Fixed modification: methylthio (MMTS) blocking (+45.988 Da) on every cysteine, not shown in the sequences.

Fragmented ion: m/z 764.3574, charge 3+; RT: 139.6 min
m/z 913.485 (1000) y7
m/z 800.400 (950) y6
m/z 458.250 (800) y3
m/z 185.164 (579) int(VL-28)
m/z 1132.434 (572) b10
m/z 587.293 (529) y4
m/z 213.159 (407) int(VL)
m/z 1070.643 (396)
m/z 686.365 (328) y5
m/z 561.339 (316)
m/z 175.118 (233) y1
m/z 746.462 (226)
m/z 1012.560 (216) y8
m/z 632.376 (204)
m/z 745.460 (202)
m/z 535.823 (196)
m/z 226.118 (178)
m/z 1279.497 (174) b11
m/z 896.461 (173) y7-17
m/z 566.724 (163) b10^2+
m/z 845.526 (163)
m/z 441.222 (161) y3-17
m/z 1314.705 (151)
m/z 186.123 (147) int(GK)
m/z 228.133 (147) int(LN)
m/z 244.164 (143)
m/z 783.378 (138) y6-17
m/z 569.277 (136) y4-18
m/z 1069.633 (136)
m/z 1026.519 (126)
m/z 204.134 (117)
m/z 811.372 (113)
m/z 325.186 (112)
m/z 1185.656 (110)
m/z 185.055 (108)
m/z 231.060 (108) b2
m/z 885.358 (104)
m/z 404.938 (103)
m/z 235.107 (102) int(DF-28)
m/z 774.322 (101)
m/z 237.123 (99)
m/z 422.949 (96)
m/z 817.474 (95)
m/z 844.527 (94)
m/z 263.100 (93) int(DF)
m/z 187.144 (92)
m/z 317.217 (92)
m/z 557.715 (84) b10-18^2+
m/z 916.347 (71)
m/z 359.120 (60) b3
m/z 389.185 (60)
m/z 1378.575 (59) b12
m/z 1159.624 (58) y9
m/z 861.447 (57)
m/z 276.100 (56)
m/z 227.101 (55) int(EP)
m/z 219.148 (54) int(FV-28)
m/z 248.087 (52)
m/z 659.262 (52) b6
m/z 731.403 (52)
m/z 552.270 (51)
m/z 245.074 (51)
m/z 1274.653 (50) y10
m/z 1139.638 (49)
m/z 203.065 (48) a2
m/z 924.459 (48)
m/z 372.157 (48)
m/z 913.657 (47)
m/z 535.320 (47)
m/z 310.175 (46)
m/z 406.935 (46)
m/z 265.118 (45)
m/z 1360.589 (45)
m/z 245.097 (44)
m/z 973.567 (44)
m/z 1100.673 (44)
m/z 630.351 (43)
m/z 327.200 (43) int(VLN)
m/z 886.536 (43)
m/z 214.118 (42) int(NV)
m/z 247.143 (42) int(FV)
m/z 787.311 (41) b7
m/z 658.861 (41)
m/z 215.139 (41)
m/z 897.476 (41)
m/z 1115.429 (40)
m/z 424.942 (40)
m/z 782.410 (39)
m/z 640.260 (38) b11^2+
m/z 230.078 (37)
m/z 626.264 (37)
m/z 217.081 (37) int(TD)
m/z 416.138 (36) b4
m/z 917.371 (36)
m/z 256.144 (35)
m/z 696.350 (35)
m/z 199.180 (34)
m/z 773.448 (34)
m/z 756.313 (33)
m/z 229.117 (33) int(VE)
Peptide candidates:
#1 DDQGKDQETDFVLNVEPWR (very high)
Mods: none; Molecular formula: C99H147N27O36; Theoretical neutral mass: 2290.0502 Da; Precursor mass error: +0.1 ppm; Share of listed intensity explained: 59%; Cleavages seen: 14 of 18; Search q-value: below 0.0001; Source protein: 3-isopropylmalate dehydratase (LEU1, P07264); Observed mass: 2290.050 Da

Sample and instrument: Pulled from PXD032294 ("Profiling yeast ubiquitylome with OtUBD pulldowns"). The specimen is from Saccharomyces cerevisiae. The sample: material: whole cell lysate, affinity pulldown eluate; medium: YPD; time: mid-exponential phase. The protease here was trypsin. Spectrometer: Q Exactive.